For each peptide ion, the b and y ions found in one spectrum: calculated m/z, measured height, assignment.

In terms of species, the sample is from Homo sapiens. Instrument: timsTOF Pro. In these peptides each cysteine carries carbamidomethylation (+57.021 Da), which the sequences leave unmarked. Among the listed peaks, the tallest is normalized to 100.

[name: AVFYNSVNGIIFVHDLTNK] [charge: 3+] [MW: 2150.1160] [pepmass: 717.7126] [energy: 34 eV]
991.013 | 100 <y17^2>
735.409 | 97 <y13^2>
600.343 | 91 <y10^2>
778.925 | 84 <y14^2>
475.287 | 76 <y4>
487.259 | 65 <y8^2>
895.431 | 63 <b8>
835.947 | 57 <y15^2>
727.373 | 56 <y6>
481.245 | 54 <b4>
917.478 | 50 <y16^2>
362.203 | 48 <y3>
1370.743 | 42 <y12>
595.287 | 39 <b5>
895.467 | 39 <b16^2>
973.510 | 34 <y8>
1256.700 | 21 <y11>
//

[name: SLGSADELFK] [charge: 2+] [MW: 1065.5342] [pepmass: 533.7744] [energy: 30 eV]
866.425 | 100 <y8>
407.265 | 53 <y3>
722.372 | 46 <y6>
979.509 | 46 <y9>
536.308 | 36 <y4>
809.404 | 36 <y7>
651.335 | 33 <y5>
531.241 | 29 <b6>
//

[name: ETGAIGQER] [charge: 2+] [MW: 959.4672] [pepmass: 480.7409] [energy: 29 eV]
489.242 | 100 <y4>
730.384 | 58 <y7>
602.326 | 55 <y5>
304.162 | 42 <y2>
831.432 | 41 <y8>
673.363 | 26 <y6>
//